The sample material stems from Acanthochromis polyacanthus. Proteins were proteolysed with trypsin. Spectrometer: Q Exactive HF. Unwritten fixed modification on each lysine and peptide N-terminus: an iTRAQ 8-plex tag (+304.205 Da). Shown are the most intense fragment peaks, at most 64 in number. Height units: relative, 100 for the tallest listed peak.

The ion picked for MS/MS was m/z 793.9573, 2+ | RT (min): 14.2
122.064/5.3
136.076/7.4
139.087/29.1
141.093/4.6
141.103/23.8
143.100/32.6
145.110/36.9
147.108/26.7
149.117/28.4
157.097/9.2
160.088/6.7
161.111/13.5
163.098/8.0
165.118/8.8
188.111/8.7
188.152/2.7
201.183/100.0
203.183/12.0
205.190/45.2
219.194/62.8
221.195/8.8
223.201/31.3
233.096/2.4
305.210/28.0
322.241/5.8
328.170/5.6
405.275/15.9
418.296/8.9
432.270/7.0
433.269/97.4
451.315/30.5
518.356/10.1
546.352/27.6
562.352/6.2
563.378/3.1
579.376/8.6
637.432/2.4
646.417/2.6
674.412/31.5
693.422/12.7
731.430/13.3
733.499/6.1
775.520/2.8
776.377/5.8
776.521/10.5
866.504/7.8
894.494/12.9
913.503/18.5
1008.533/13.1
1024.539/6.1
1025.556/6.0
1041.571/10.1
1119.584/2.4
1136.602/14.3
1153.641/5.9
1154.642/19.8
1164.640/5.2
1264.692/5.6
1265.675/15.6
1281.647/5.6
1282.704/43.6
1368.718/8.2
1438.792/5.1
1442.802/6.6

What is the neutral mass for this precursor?
Applying (m/z − 1.00728) × 2 yields 1585.900 Da.

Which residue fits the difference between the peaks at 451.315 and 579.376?
Gap: 128.061 | Match: glutamine (Q) | Residue mass: 128.059

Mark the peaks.
451.315 y1 +K
579.376 y2 +Q
693.422 y3 +N
913.503 y5 +GY
1041.571 y6 +Q
1154.642 y7 +L
433.269 b1 +Q
546.352 b2 +L
674.412 b3 +Q
731.430 b4 +G
894.494 b5 +Y
1008.533 b6 +N
1136.602 b7 +Q
562.352 y2-NH3
1024.539 y6-NH3
1119.584 b7-NH3
405.275 a1
518.356 a2
646.417 a3
866.504 a5
136.076 imm Y
305.210 cleaved tag

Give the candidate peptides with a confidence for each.
* QLQGYNQK	0.99

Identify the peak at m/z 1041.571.
The identity of the m/z 1041.571 peak is y6: the last 6 residues (QGYNQK), charge 1+.